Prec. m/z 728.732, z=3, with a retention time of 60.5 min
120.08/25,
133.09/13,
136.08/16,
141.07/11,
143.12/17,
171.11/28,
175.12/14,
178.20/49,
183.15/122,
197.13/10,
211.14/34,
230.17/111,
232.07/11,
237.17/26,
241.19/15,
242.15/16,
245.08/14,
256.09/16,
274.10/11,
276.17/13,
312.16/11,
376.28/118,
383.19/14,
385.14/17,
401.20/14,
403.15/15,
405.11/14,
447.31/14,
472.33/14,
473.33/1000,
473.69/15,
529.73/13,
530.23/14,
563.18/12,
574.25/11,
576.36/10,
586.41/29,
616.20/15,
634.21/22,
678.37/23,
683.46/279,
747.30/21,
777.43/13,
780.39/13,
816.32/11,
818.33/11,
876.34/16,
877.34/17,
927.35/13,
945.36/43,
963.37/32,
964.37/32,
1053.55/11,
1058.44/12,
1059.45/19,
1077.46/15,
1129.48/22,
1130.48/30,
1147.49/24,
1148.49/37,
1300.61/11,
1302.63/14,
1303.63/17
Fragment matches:
| m/z | ion |
|---|---|
| 376.28 | y1+ +K[TMT6plex] |
| 473.33 | y2+ +P |
| 237.17 | y2++ |
| 586.41 | y3+ +I |
| 683.46 | y4+ +P |
| 274.10 | b3+ +GTD |
| 403.15 | b4+ +E |
| 563.18 | b5+ +C[Carbamidomethyl] |
| 634.21 | b6+ +A |
| 747.30 | b7+ +I |
| 876.34 | b8+ +E |
| 963.37 | b9+ +S |
| 1147.49 | b11+ +IA |
| 141.07 | b2-H2O+ |
| 256.09 | b3-H2O+ |
| 385.14 | b4-H2O+ |
| 616.20 | b6-H2O+ |
| 945.36 | b9-H2O+ |
| 1058.44 | b10-H2O+ |
| 1129.48 | b11-H2O+ |
| 143.12 | int(AV-CO) |
| 171.11 | int(AV) |
| 183.15 | int(IP-CO) |
| 211.14 | int(IP) |
| 232.07 | int(C[Carbamidomethyl]A) |
| 242.15 | int(AVA) |
| 245.08 | int(DE) |
| 401.20 | int(AIES) |
| 405.11 | int(DEC[Carbamidomethyl]) |
| 230.17 | cleaved tag |
| 877.34 | b8+ isotope |
| 964.37 | b9+ isotope |
| 1130.48 | b11-H2O+ isotope |
Rank 1: GTDEC[Carbamidomethyl]AIESIAVAAIPIPK[TMT6plex]
Estimated confidence: very strong, 99%
Competing matches: none
PTMs: carbamidomethylation on C5 and a TMT 6/10/11-plex tag on K19; Molecular formula: C93[13C]4H163N22[15N]O31S; Theoretical neutral mass: 2183.1711 Da; Share of listed intensity explained: 82%; Bond coverage: 12 of 18; From protein: Dipeptidyl peptidase 1 (Ctsc, P97821); Measured neutral mass: 2183.174 Da; Residues the ladder does not order: G1-D3, I10-A11, V12-I15

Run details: The analysed material came from Mus musculus. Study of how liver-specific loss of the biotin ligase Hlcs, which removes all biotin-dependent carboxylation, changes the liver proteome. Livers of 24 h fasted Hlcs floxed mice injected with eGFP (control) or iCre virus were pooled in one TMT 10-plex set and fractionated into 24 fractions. The protein sample was treated with trypsin for digestion. Mass spectrometer: Orbitrap Fusion Lumos. Fragmentation method: HCD.